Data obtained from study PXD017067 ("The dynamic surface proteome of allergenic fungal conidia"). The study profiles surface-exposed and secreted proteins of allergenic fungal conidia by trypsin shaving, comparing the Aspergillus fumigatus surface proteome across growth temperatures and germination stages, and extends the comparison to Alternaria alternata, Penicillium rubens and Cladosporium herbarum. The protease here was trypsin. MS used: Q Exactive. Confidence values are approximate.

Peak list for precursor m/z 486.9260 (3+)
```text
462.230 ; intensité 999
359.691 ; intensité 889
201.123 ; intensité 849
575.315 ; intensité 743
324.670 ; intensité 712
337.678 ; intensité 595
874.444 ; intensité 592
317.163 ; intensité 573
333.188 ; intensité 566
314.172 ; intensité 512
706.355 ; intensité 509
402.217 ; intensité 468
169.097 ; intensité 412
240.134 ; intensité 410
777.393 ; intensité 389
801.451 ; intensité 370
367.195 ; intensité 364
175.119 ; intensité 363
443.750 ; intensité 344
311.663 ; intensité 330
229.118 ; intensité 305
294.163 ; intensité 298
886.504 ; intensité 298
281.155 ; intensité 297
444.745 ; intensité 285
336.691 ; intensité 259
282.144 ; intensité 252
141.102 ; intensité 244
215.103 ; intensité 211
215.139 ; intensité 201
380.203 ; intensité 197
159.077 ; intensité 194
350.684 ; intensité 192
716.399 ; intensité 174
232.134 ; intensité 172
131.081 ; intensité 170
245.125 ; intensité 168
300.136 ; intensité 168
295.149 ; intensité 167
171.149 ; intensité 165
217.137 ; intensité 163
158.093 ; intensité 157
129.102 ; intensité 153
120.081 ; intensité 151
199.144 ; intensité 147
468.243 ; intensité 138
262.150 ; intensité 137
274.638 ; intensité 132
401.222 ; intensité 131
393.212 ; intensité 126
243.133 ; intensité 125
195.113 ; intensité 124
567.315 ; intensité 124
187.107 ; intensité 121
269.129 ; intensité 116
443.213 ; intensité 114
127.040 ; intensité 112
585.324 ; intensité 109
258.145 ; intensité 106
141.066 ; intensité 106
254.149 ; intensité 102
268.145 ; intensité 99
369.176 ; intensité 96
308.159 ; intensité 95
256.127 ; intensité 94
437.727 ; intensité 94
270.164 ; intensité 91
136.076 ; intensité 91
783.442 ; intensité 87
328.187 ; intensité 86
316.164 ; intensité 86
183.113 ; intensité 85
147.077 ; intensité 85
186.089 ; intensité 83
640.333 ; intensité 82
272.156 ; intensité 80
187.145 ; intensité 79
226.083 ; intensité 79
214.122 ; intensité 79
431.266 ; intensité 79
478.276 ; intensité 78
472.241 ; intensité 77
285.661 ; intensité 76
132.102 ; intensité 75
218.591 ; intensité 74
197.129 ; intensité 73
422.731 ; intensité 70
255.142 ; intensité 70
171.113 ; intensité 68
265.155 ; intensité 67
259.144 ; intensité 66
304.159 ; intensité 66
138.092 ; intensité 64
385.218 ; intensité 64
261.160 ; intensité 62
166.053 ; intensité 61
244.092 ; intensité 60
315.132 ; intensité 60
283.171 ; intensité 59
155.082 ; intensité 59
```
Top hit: GTVVDIPAMIEASR
Confidence in the match: 0.99
PTMs: none
Precursor error: +0.9 ppm
Cleavages seen: 11 of 13
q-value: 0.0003
From protein: 2-oxoglutarate reductase (AA0117_g3989, A0A177DL90)
Neutral mass: 1457.756 Da
Assignments: a2 (131.081); b2-H2O (141.066); y1-NH3 (158.093); b2 (159.077); y1 (175.119); b3-H2O (240.134); y2-NH3 (245.125); b3 (258.145); y2 (262.150); internal PAM (300.136); internal VVD (314.172); y3-NH3 (316.164); internal VDI (328.187); y3 (333.188); y8^2 (437.727); y4 (462.230); b5 (472.241); b6-H2O (567.315); y5 (575.315); b6 (585.324); y6 (706.355); y7 (777.393); y8 (874.444)